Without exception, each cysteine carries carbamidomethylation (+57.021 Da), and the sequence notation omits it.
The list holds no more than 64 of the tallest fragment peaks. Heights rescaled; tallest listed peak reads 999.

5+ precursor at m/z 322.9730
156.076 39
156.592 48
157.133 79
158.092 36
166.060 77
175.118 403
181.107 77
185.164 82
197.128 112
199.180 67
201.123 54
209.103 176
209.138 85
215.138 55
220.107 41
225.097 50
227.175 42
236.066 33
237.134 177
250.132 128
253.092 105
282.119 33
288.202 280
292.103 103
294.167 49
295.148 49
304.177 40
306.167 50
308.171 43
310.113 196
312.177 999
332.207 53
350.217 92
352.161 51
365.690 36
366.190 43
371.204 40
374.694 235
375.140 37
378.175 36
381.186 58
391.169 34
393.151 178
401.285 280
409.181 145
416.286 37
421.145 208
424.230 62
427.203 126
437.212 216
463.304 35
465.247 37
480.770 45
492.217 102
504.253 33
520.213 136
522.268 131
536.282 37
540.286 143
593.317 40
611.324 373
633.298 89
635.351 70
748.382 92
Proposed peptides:
* EGDHVLLVHAIDHR [0.99]
Modified residues: none | Formula: C70H111N23O21 | Theoretical neutral mass: 1609.8325 Da | Precursor mass error: -2.4 ppm | From protein: UspA domain-containing protein (MEDL_40570, A0A8S3TEA9) | Taxon: Mytilus edulis | Measured neutral mass: 1609.829 Da
Peak annotations:
y1 175.118
y2 312.177
y2(2+) 156.592
y3 427.203
y4 540.286
y5 611.324
y5(2+) 306.167
y6 748.382
y6(2+) 374.694
y6(3+) 250.132
y7(2+) 424.230
y8(2+) 480.770
b10(2+) 536.282
y1-NH3 158.092
y2-H2O 294.167
y2-NH3 295.148
y5-H2O 593.317
y6-H2O(2+) 365.690
b4-H2O 421.145
b5-H2O 520.213
b6-H2O 633.298
int(HA-CO) 181.107
int(LL-CO) 199.180
int(HA) 209.103
int(HV-CO) 209.138
int(DH-CO) 225.097
int(LL) 227.175
int(HV) 237.134
int(DH) 253.092
int(VHA) 308.171
int(GDH) 310.113
int(HVL) 350.217
int(DHV) 352.161
int(GDHV) 409.181
int(HAID) 437.212
int(HVLL) 463.304
int(DHVL) 465.247

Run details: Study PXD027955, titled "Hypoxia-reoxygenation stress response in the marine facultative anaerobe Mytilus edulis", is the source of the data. The sample is from Mytilus edulis. Recorded for this sample: material: digestive gland mitochondria; extract: phosphoprotein enrichment; treatment: normoxic control. Enzyme: trypsin. The instrument in this experiment was Q Exactive.